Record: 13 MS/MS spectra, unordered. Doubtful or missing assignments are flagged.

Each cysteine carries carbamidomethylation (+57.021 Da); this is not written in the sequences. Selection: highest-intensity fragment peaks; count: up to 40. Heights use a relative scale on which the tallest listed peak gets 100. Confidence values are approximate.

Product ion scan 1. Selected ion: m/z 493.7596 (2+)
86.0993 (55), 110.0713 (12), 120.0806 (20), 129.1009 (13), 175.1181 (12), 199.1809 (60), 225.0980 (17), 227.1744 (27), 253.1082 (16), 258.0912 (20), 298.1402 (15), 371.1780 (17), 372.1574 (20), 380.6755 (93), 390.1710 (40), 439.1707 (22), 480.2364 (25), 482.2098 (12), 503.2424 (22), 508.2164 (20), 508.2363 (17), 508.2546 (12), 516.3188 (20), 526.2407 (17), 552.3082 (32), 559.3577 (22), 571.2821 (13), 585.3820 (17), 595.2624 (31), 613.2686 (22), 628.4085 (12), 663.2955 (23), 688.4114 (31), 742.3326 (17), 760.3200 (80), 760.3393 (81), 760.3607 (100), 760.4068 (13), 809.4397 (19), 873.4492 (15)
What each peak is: -
Sequence: unknown

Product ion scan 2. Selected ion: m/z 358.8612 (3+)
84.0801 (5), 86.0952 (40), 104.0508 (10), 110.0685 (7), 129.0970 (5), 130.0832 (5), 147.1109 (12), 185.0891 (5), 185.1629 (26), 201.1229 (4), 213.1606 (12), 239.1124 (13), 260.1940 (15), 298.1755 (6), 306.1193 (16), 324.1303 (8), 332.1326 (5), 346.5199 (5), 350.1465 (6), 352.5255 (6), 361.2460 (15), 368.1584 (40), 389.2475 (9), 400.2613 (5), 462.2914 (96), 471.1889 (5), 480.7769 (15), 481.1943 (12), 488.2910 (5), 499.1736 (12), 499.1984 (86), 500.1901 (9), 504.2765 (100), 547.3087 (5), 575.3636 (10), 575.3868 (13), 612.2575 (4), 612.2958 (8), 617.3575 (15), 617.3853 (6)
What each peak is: -
Sequence: none found

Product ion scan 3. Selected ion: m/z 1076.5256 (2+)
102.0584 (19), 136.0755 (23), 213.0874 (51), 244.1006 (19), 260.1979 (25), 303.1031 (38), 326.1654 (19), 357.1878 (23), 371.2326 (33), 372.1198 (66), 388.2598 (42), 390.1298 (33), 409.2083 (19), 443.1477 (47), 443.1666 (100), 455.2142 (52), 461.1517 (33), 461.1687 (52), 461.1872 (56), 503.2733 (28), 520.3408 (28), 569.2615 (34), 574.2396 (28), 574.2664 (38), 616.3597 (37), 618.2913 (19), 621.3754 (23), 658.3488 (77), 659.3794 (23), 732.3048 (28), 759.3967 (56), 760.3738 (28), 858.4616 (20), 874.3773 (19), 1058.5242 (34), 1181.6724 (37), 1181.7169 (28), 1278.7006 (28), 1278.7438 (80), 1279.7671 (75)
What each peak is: 213.0874 = b2; 260.1979 = y2; 371.2326 = y3-NH3; 388.2598 = y3; 616.3597 = y5; 1058.5242 = y8-NH3
Sequence: DPFILCSLMWSWVEQLK (30%)

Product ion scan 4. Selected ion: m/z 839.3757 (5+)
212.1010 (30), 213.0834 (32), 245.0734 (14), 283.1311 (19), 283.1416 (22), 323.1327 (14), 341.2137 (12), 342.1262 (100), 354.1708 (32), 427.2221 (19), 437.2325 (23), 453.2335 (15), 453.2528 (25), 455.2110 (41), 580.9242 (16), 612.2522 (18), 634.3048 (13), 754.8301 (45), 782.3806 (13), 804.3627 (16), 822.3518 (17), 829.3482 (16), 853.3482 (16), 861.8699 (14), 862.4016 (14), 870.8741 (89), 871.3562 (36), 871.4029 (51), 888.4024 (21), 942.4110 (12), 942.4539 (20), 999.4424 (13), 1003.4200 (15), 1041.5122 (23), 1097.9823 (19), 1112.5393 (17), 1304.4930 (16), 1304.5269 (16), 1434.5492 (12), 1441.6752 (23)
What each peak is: -
Sequence: no peptide assigned

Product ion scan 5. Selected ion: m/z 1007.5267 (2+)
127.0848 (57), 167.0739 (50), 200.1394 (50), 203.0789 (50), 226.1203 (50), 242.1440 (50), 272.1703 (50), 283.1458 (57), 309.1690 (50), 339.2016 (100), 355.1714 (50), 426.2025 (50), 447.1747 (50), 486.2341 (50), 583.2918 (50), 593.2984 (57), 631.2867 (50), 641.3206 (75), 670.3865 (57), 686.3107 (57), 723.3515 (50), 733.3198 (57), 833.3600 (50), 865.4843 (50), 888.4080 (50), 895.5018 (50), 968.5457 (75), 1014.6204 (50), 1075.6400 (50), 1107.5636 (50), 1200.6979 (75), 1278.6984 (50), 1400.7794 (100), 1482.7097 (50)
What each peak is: -
Sequence: not identified

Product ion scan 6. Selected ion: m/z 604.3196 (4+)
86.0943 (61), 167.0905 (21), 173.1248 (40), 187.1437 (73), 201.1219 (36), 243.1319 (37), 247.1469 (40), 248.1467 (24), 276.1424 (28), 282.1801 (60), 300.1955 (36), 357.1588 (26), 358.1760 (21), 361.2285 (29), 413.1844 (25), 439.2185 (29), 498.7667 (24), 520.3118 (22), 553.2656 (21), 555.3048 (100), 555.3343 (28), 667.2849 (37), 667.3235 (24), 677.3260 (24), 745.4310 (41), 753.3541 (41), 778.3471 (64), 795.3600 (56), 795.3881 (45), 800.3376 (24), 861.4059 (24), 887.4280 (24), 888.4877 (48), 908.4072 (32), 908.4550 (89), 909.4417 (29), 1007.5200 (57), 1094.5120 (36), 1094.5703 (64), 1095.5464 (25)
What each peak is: -
Sequence: not identified

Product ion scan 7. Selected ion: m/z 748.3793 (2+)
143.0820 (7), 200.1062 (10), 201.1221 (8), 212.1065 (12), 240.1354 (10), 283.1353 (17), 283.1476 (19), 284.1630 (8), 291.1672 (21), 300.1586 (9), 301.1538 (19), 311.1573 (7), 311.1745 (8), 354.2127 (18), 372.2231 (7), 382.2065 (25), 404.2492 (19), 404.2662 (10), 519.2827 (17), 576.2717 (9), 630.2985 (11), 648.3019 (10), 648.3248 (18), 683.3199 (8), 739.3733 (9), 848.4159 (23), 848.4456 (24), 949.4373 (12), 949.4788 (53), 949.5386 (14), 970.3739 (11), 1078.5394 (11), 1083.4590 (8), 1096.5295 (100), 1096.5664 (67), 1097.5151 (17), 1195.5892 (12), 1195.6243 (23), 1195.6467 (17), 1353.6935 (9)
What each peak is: -
Sequence: no reliable match

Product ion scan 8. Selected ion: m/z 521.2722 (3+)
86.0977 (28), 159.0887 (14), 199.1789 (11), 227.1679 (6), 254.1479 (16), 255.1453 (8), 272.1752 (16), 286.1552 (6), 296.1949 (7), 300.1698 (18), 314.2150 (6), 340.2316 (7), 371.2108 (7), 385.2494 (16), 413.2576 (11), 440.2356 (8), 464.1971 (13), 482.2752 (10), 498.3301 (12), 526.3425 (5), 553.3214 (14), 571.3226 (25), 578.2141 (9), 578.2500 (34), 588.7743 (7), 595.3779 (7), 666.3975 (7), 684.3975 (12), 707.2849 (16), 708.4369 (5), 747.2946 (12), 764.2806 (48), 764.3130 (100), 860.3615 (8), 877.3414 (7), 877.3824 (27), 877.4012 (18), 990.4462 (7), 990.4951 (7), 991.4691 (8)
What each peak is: 86.0977 = immonium L/I; 254.1479 = b3-H2O; 272.1752 = int LW-CO; 286.1552 = y2-H2O; 300.1698 = int LW; 385.2494 = b4; 413.2576 = int ILW; 464.1971 = y3; 526.3425 = int ILWL; 553.3214 = b5-H2O; 571.3226 = b5; 588.7743 = y9++; 666.3975 = b6-H2O; 684.3975 = b6; 707.2849 = y5; 764.3130 = y6; 860.3615 = y7-NH3; 877.3824 = y7
Sequence: ASILWLIGENCER as its M+1 isotope (80%)

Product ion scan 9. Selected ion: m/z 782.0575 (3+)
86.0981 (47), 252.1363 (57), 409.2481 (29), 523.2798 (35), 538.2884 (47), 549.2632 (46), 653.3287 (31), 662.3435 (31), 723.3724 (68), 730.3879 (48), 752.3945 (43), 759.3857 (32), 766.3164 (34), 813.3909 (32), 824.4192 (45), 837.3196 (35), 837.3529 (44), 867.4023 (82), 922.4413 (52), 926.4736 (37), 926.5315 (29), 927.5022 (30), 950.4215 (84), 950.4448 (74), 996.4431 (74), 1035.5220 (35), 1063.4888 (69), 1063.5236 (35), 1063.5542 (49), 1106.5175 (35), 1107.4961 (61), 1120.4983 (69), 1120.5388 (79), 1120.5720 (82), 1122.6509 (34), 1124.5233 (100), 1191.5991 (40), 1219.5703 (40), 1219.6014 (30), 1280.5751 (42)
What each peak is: -
Sequence: no confident match

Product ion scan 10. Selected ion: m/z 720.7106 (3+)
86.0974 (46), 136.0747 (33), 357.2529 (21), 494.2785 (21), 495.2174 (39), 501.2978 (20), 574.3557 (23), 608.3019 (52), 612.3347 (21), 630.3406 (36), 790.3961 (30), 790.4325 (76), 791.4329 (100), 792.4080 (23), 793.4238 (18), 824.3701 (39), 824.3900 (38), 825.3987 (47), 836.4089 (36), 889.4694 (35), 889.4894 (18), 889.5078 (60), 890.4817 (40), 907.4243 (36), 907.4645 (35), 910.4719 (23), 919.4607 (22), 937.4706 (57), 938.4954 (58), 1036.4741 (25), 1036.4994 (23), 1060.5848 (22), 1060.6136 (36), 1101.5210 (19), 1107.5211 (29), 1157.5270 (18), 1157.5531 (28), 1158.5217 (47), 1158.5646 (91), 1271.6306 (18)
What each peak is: -
Sequence: none found

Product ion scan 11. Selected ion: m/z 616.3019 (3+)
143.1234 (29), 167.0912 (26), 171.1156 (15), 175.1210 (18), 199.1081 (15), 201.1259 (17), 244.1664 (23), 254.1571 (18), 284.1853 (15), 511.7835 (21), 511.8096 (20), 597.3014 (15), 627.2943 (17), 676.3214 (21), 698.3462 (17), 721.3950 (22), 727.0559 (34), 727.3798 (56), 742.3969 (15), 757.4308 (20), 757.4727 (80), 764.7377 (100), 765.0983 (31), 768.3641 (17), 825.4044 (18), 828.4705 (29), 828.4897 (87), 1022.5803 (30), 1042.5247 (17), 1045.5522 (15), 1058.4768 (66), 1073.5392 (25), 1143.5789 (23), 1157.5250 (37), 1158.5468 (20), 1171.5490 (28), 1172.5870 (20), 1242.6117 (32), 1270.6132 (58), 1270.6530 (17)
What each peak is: -
Sequence: no reliable match

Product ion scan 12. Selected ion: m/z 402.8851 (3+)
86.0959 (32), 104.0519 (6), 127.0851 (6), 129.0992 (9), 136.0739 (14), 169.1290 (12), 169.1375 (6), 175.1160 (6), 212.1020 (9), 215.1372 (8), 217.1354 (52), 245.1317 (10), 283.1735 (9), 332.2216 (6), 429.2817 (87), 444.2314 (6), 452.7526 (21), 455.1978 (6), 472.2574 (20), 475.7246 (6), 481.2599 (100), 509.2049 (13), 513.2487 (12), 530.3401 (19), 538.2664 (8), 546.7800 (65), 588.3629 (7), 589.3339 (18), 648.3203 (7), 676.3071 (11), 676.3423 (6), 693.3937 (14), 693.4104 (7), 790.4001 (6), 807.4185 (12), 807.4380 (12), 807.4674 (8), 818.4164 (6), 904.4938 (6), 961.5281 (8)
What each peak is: -
Sequence: unassigned

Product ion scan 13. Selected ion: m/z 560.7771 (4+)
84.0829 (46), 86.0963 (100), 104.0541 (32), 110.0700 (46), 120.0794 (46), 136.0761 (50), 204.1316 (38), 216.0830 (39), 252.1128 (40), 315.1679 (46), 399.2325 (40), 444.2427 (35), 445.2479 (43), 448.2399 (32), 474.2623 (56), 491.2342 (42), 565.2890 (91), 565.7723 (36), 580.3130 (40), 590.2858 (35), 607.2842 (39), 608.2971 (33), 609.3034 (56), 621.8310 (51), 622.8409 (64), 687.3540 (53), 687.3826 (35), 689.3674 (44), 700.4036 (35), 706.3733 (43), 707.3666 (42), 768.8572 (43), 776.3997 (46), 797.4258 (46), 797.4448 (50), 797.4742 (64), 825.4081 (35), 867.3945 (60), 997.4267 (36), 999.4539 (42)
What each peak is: -
Sequence: no peptide assigned

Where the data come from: The analysed material came from Homo sapiens. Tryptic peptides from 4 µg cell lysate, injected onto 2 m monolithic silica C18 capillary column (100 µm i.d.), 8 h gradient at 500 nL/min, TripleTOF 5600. The protease used was trypsin. Run on TripleTOF 5600.